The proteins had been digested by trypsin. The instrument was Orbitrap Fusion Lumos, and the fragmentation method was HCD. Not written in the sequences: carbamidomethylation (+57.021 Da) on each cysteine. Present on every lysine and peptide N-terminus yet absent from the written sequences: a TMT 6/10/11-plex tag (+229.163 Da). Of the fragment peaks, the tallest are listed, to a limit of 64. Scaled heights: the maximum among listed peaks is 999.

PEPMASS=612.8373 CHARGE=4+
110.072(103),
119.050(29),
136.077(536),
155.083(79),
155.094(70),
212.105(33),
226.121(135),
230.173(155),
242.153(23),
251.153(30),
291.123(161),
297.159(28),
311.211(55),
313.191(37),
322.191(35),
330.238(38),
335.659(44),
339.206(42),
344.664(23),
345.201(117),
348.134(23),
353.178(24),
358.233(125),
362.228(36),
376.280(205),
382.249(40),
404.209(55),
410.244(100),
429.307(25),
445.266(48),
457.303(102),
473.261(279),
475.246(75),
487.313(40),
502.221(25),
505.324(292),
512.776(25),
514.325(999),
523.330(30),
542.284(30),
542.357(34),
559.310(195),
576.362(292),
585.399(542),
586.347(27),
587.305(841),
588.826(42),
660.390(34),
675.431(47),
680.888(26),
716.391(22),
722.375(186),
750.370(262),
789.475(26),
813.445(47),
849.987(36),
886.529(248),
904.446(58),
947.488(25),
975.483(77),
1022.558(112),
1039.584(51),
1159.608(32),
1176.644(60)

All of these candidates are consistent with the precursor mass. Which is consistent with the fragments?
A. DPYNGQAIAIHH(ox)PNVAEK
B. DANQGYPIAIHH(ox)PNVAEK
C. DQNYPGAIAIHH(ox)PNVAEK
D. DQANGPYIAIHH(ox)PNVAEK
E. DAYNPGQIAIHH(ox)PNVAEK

C
Count of matched b and y ions: 14 for A, 13 for B, 18 for C, 14 for D and 13 for E.

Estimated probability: 0.85
What each peak is: 376.280 is y1+, 505.324 is y2+, 576.362 is y3+, 675.431 is y4+, 789.475 is y5+, 886.529 is y6+, 1039.584 is y7+, 1176.644 is y8+, 588.826 is y8++, 680.888 is y10++, 849.987 is y14++, 345.201 is b1+, 473.261 is b2+, 587.305 is b3+, 750.370 is b4+, 904.446 is b6+, 975.483 is b7+, 1159.608 is b9+, 487.313 is y2-H2O+, 1022.558 is y7-NH3+, 445.266 is a2+, 559.310 is a3+, 722.375 is a4+, 947.488 is a7+, 155.083 is internal PG, 212.105 is internal PN, 226.121 is internal PGA, 242.153 is internal GAI, 251.153 is internal IH, 291.123 is internal HH(ox), 313.191 is internal GAIA, 322.191 is internal AIH, 339.206 is internal PGAI, 404.209 is internal IHH(ox), 410.244 is internal PGAIA, 475.246 is internal AIHH(ox), 502.221 is internal HH(ox)PN, 523.330 is internal PGAIAI, 110.072 is H immonium, 136.077 is Y immonium, 230.173 is whole tag